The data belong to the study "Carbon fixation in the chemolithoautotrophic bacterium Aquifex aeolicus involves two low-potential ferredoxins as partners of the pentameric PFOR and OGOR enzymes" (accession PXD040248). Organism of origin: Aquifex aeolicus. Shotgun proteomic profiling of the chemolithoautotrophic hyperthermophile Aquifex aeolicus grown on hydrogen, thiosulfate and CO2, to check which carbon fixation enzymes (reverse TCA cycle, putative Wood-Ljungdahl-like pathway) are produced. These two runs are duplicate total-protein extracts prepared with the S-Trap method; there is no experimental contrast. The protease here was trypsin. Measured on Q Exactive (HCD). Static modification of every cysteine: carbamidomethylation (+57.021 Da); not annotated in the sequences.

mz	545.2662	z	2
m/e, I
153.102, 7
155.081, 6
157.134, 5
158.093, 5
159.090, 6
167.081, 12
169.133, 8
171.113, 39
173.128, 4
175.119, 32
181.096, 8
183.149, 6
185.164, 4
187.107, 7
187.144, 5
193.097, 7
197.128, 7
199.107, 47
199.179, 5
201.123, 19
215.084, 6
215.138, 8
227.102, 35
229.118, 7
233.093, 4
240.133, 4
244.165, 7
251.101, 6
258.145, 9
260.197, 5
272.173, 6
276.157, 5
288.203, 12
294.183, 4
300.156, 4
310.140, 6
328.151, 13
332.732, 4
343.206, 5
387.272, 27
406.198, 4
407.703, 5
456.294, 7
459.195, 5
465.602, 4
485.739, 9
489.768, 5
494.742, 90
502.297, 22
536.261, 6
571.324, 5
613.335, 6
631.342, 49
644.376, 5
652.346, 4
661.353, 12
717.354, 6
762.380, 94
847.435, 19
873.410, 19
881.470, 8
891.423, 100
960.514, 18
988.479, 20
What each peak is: y1 +R at 175.119, y2 +I at 288.203, y3 +V at 387.272, y4 +D at 502.297, y5 +E at 631.342, y6 +M at 762.380, y7 +E at 891.423, y8 +P at 988.479, y8^2+ at 494.742, b2 +TP at 199.107, b3 +E at 328.151, b4 +M at 459.195, y1-NH3 at 158.093, y5-H2O at 613.335, y7-H2O at 873.410, y8-H2O^2+ at 485.739, b2-H2O at 181.096, b3-H2O at 310.140, a2 at 171.113, a3 at 300.156, parent-H2O^2+ at 536.261, internal-PE at 227.102
Rank 1: TPEMEDVIR - 0.99
Mods: none
Molecular formula: C45H76N12O17S
Theoretical neutral mass: 1088.5172 Da
Precursor mass error: +0.6 ppm
Matched intensity: 69%
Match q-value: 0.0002
Source protein: N-acetyl-gamma-glutamyl-phosphate reductase (argC, O67724)
Termini: one end was not made by the enzyme